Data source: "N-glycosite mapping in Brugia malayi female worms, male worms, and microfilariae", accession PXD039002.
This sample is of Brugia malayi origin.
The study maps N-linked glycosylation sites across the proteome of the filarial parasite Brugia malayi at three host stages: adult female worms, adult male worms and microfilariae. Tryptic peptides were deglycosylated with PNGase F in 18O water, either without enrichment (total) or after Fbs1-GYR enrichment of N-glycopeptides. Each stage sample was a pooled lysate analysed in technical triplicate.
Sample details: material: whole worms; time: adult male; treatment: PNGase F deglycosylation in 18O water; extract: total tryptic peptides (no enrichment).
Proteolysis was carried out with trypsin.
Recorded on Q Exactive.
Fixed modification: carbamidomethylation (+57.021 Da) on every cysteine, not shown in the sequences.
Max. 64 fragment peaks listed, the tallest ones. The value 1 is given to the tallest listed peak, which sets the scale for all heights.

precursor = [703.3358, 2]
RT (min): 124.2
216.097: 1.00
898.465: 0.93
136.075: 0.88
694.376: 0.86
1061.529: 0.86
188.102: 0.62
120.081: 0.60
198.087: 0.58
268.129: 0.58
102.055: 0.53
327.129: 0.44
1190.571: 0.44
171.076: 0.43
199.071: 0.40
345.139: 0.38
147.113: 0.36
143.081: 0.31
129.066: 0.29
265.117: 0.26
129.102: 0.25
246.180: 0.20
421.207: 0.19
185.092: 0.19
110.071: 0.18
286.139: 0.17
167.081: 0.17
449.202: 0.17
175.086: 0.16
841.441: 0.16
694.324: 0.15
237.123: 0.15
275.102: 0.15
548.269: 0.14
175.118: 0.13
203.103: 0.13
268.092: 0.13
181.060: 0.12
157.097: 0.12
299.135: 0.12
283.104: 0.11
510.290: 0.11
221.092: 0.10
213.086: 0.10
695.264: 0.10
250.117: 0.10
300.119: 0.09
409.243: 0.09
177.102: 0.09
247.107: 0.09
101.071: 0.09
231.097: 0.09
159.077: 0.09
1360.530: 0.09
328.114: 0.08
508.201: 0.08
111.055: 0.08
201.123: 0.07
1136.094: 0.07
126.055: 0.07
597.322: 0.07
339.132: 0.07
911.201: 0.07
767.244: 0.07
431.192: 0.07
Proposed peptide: NTEYGFPSTYVK - almost certain
PTMs: none | Formula: C65H92N14O21 | Calculated mass: 1404.6561 Da | Mass error: +0.6 ppm | Cleavages seen: 10 of 11 | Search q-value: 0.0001 | Source protein: Bm5950, isoform a (Bm5950, A0A0J9XPZ5) | Taxon: Brugia malayi | Stretches of unproven order: N1-T2
Ions assigned: 147.113 [y1], 246.180 [y2], 409.243 [y3], 510.290 [y4], 597.322 [y5], 694.376 [y6], 841.441 [y7], 898.465 [y8], 1061.529 [y9], 1190.571 [y10], 216.097 [b2], 345.139 [b3], 508.201 [b4], 129.102 [y1-H2O], 198.087 [b2-H2O], 199.071 [b2-NH3], 327.129 [b3-H2O], 328.114 [b3-NH3], 695.264 [b6-NH3], 188.102 [a2], 694.324 [prec-H2O^2+], 157.097 [internal-PS-CO], 167.081 [internal-PS-H2O], 185.092 [internal-PS], 203.103 [internal-TE-CO], 213.086 [internal-TE-H2O], 221.092 [internal-YG], 231.097 [internal-TE], 237.123 [internal-TY-CO], 247.107 [internal-TY-H2O], 265.117 [internal-TY], 268.129 [internal-PST-H2O], 286.139 [internal-PST], 449.202 [internal-PSTY], 548.269 [internal-PSTYV], 102.055 [immonium E], 120.081 [immonium F], 136.075 [immonium Y]